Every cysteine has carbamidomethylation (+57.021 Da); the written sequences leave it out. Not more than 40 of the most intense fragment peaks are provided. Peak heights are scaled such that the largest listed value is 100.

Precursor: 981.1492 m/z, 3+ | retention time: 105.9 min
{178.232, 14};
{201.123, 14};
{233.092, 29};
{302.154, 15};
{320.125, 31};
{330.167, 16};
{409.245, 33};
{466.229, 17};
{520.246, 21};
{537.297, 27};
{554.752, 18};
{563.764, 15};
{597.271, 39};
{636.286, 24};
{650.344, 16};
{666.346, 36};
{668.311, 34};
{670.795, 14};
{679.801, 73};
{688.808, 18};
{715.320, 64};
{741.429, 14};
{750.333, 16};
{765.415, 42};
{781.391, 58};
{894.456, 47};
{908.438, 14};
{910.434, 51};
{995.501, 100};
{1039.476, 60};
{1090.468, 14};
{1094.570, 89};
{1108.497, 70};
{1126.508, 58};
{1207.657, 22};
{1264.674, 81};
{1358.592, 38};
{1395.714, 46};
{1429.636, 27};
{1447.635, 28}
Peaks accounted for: y3 = 409.245, y4 = 537.297, y5 = 666.346, y6 = 765.415, y7 = 894.456, y8 = 995.501, y9 = 1094.570, y10 = 1207.657, y11 = 1264.674, y12 = 1395.714, b6 = 597.271, b7 = 668.311, b8 = 781.391, b9 = 910.434, b10 = 1039.476, b11 = 1126.508, b14 = 1447.635, b11-H2O = 1108.497, b13-H2O = 1358.592, b14-H2O = 1429.636, VT internal = 201.123, AVM internal = 302.154, VTE internal = 330.167, PDGPV internal = 466.229
Proposed peptide: MPDGPVALEESYSAVMGIVTEVEQYVK
Probability correct: 0.70
Close rivals: PMDGPVALEESYSAVMGIVTEVEQYVK 0.25
Observed mass: 2940.426 Da

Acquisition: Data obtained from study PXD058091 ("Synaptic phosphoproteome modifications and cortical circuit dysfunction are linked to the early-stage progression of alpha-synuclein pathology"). Material from Mus musculus was analysed. The sample: strain: C57; material: sensorimotor cortex homogenate; treatment: monomeric alpha-synuclein (control); time: 3 months post-injection; extract: phosphopeptide enrichment (PolyMAC). Proteolysis was carried out with trypsin. Precursors were fragmented using HCD; instrument: Orbitrap Fusion Lumos.